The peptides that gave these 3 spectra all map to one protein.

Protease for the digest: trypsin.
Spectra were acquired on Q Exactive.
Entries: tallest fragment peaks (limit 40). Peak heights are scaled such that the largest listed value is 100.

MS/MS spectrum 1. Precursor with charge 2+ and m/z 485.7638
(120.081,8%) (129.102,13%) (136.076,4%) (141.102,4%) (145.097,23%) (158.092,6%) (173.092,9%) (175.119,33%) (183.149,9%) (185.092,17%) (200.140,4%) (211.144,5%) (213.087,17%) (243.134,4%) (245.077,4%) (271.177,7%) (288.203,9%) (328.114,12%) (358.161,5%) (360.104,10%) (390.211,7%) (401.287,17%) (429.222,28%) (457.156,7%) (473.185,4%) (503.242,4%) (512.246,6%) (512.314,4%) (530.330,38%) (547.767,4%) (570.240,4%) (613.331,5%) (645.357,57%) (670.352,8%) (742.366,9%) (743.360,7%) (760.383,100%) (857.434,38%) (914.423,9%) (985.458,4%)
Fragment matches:
158.09: y1-NH3
175.12: y1
183.15: a2
185.09: PD-CO internal
211.14: b2
213.09: PD internal
243.13: EL internal
245.08: DE internal
271.18: y2-NH3
288.20: y2
328.11: PDD internal
358.16: DEL internal
360.10: DDE internal
401.29: y3
429.22: y7^2+
457.16: PDDE internal
473.19: DDEL internal
512.31: y4-H2O
530.33: y4
570.24: b5
645.36: y5
742.37: y6-H2O
743.36: y6-NH3
760.38: y6
857.43: y7
Candidates, best first:
1. LPDDELLR 99%

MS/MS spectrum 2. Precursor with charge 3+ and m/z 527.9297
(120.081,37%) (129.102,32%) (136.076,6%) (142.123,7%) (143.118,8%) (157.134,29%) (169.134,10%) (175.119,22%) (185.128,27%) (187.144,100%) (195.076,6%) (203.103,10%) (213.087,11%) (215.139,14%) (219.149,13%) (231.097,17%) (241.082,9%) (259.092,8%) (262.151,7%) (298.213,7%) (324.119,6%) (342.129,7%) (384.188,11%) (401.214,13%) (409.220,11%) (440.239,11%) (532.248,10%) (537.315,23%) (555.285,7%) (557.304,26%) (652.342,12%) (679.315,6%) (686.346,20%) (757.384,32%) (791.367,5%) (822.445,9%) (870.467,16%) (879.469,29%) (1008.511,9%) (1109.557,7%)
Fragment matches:
120.08: immonium F
175.12: y1
187.14: a2
203.10: ET-CO internal
213.09: ET-H2O internal
215.14: b2
231.10: ET internal
241.08: EE-H2O internal
259.09: EE internal
262.15: y2
409.22: y3
440.24: y8^2+
537.32: y4
555.29: y10^2+
652.34: y5
822.45: y7
879.47: y8
1008.51: y9
1109.56: y10
Candidates, best first:
1. TIEETEGGLDKFSR 99%

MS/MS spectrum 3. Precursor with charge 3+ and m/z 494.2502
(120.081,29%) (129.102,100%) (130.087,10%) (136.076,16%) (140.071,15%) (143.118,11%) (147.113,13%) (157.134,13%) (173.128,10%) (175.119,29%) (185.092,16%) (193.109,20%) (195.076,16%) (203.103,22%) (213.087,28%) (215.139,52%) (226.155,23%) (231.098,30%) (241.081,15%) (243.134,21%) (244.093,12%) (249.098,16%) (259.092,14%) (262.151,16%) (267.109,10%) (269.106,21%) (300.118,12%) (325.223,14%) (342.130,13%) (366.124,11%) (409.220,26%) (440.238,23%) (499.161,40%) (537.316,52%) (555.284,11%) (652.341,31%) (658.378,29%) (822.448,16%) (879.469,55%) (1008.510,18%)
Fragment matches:
120.08: immonium F
175.12: y1
203.10: ET-CO internal
213.09: ET-H2O internal
215.14: a2
231.10: ET internal
241.08: EE-H2O internal
243.13: b2
244.09: EGG internal
259.09: EE internal
262.15: y2
409.22: y3
440.24: y8^2+
537.32: y4
555.28: y10^2+
652.34: y5
822.45: y7
879.47: y8
1008.51: y9
Candidates, best first:
1. IEETEGGLDKFSR 90%

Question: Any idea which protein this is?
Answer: 1,4-alpha-glucan-branching enzyme (AA0117_g4726, A0A177DE91, Alternaria alternata).

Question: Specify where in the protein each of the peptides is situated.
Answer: TIEETEGGLDKFSR (53-66), IEETEGGLDKFSR (54-66), LPDDELLR (565-572).

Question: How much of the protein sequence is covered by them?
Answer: Residue count: 22 covered of 697 total (3%).